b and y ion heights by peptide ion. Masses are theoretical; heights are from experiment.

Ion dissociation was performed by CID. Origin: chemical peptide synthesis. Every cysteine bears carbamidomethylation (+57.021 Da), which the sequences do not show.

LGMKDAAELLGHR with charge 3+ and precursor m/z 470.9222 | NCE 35
[156.593] 1 y2++; [171.113] 2 b2; [175.119] 6 y1; [185.103] 2 y3++; [215.628] 1 b4++; [241.645] 10 y4++;
[273.141] 1 b5++; [298.187] 13 y5++; [302.153] 1 b3; [308.660] 1 b6++; [312.178] 8 y2; [344.178] 2 b7++;
[362.709] 3 y6++; [369.199] 100 y3; [398.227] 2 y7++; [408.700] 7 b8++; [430.248] 2 b4; [433.746] 6 y8++;
[465.242] 2 b9++; [482.283] 52 y4; [491.259] 3 y9++; [521.784] 3 b10++; [545.275] 3 b5; [550.294] 2 b11++;
[555.307] 7 y10++; [595.367] 16 y5; [616.312] 3 b6; [618.824] 3 b12++; [620.827] 10 y11++; [649.338] 11 y12++;
[687.349] 10 b7; [724.410] 3 y6; [795.447] 1 y7; [816.392] 42 b8; [866.484] 1 y8; [929.476] 29 b9;
[981.511] 1 y9; [1042.560] 1 b10; [1099.582] 1 b11; [1109.606] 1 y10

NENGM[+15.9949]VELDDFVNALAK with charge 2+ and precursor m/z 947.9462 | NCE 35
[331.234] 9 y3; [358.136] 5 b3; [402.271] 3 y4; [439.243] 2 y8++; [516.314] 21 y5; [553.298] 1 y10++;
[562.193] 9 b5; [615.382] 16 y6; [661.261] 20 b6; [740.871] 4 y13++; [762.451] 22 y7; [769.382] 3 y14++;
[790.304] 13 b7; [826.403] 29 y15++; [877.478] 39 y8; [890.925] 6 y16++; [903.388] 29 b8; [992.505] 81 y9;
[1018.415] 22 b9; [1105.589] 82 y10; [1133.442] 9 b10; [1234.631] 100 y11; [1280.510] 3 b11; [1333.700] 57 y12;
[1379.578] 12 b12; [1480.735] 12 y13; [1493.621] 5 b13; [1537.757] 23 y14; [1564.658] 9 b14; [1651.800] 4 y15;
[1677.742] 9 b15; [1748.780] 5 b16

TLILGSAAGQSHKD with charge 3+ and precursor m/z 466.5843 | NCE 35
[200.103] 1 y3++; [215.139] 10 b2; [262.140] 1 y2; [328.223] 4 b3; [336.159] 1 y6++; [371.678] 1 y7++;
[399.199] 1 y3; [407.196] 1 y8++; [441.307] 2 b4; [450.712] 1 y9++; [479.223] 12 y10++; [486.231] 1 y4;
[498.329] 1 b5; [535.765] 21 y11++; [568.807] 1 b12++; [592.307] 100 y12++; [614.289] 1 y5; [648.849] 2 y13++;
[656.398] 1 b7; [671.311] 1 y6; [727.435] 1 b8; [742.348] 1 y7; [784.456] 1 b9; [813.385] 1 y8;
[900.417] 1 y9; [912.515] 1 b10; [957.438] 1 y10

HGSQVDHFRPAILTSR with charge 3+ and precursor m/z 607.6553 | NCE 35
[175.119] 1 y1; [182.103] 1 y3++; [195.088] 7 b2; [255.127] 1 b5++; [262.151] 1 y2; [282.120] 1 b3;
[295.187] 1 y5++; [363.199] 1 y3; [379.232] 1 y7++; [381.170] 1 b7++; [410.178] 2 b4; [454.704] 1 b8++;
[457.283] 2 y8++; [476.283] 1 y4; [509.247] 2 b5; [530.817] 3 y9++; [532.755] 7 b9++; [581.281] 2 b10++;
[589.367] 7 y5; [599.346] 100 y10++; [624.274] 27 b6; [656.860] 6 y11++; [673.342] 1 b12++; [706.394] 7 y12++;
[729.884] 2 b13++; [757.457] 9 y7; [770.423] 13 y13++; [780.408] 1 b14++; [813.939] 49 y14++; [842.450] 81 y15++;
[908.401] 1 b8; [913.558] 1 y8; [1060.626] 1 y9; [1064.502] 1 b9

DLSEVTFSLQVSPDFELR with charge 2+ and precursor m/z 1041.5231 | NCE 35
[316.150] 1 b3; [417.246] 2 y3; [445.193] 1 b4; [544.261] 2 b5; [564.314] 5 y4; [602.322] 1 y10++;
[645.309] 2 b6; [679.341] 2 y5; [776.394] 68 y6; [792.377] 4 b7; [819.430] 2 y14++; [863.426] 100 y7;
[879.409] 5 b8; [883.952] 2 y15++; [927.468] 1 y16++; [962.494] 27 y8; [984.010] 1 y17++; [992.494] 11 b9;
[1090.553] 20 y9; [1120.552] 10 b10; [1203.637] 11 y10; [1219.620] 45 b11; [1290.669] 20 y11; [1306.652] 26 b12;
[1403.705] 1 b13; [1437.737] 5 y12; [1538.785] 6 y13; [1637.853] 1 y14; [1665.801] 2 b15; [1766.896] 1 y15;
[1794.843] 2 b16; [1907.927] 2 b17

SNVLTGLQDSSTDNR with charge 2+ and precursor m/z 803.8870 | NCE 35
[289.162] 11 y2; [301.151] 19 b3; [404.189] 6 y3; [414.235] 12 b4; [461.697] 1 y8++; [505.237] 17 y4;
[515.282] 20 b5; [518.239] 1 y9++; [546.749] 1 y10++; [572.304] 6 b6; [592.269] 24 y5; [597.273] 5 y11++;
[653.815] 22 y12++; [679.301] 30 y6; [685.388] 24 b7; [703.350] 19 y13++; [760.371] 1 y14++; [794.328] 86 y7;
[813.446] 6 b8; [922.386] 63 y8; [928.473] 19 b9; [1015.505] 15 b10; [1035.470] 21 y9; [1092.492] 100 y10;
[1102.537] 9 b11; [1193.539] 86 y11; [1203.585] 5 b12; [1306.623] 27 y12; [1318.612] 10 b13; [1405.692] 2 y13;
[1432.655] 4 b14; [1519.735] 1 y14

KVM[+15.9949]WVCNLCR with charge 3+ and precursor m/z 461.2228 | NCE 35
[168.078] 1 y2++; [175.119] 26 y1; [188.107] 1 b3++; [224.620] 8 y3++; [228.171] 5 b2; [281.642] 11 y4++;
[330.681] 66 b5++; [335.150] 45 y2; [361.657] 45 y5++; [375.206] 40 b3; [410.696] 99 b6++; [411.191] 99 y6++;
[448.234] 41 y3; [467.717] 7 b7++; [504.231] 49 y7++; [524.259] 61 b8++; [561.285] 33 b4; [562.277] 100 y4;
[577.749] 9 y8++; [604.275] 15 b9++; [627.283] 17 y9++; [660.354] 49 b5; [722.307] 39 y5; [820.384] 4 b6;
[821.376] 3 y6; [934.427] 3 b7; [1047.511] 1 b8

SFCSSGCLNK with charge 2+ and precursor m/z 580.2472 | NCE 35
[235.108] 12 b2; [261.156] 9 y2; [296.150] 1 y5++; [374.240] 7 y3; [383.182] 1 y7++; [395.138] 14 b3;
[463.197] 100 y8++; [482.170] 7 b4; [534.270] 16 y4; [536.731] 7 y9++; [569.202] 18 b5; [591.292] 22 y5;
[626.224] 9 b6; [678.324] 22 y6; [765.356] 46 y7; [786.255] 7 b7; [899.339] 10 b8; [925.387] 54 y8;
[1013.382] 18 b9; [1072.455] 1 y9

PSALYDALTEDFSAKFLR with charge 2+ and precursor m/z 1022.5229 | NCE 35
[369.213] 8 b4; [435.271] 16 y3; [532.277] 12 b5; [563.366] 12 y4; [607.314] 5 y10++; [634.404] 14 y5;
[647.304] 39 b6; [663.856] 21 y11++; [699.375] 10 y12++; [718.341] 24 b7; [721.436] 19 y6; [756.888] 9 y13++;
[805.391] 3 b15++; [831.425] 18 b8; [838.420] 16 y14++; [868.504] 63 y7; [878.925] 16 b16++; [894.962] 16 y15++;
[930.481] 21 y16++; [932.472] 19 b9; [935.467] 13 b17++; [973.997] 19 y17++; [983.531] 53 y8; [1061.515] 9 b10;
[1112.573] 39 y9; [1176.542] 25 b11; [1213.621] 100 y10; [1323.610] 5 b12; [1326.705] 54 y11; [1397.742] 67 y12;
[1410.642] 5 b13; [1481.679] 7 b14; [1512.769] 44 y13; [1609.774] 10 b15; [1675.833] 25 y14; [1756.843] 3 b16;
[1788.917] 4 y15; [1859.954] 1 y16; [1869.927] 9 b17

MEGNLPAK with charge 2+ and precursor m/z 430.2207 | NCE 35
[147.113] 1 y1; [218.150] 1 y2; [261.090] 31 b2; [271.668] 1 y5++; [300.179] 1 y6++; [315.203] 12 y3;
[318.112] 1 b3; [364.701] 1 y7++; [542.330] 2 y5; [545.239] 3 b5; [599.351] 100 y6; [642.292] 1 b6;
[713.329] 1 b7; [728.394] 40 y7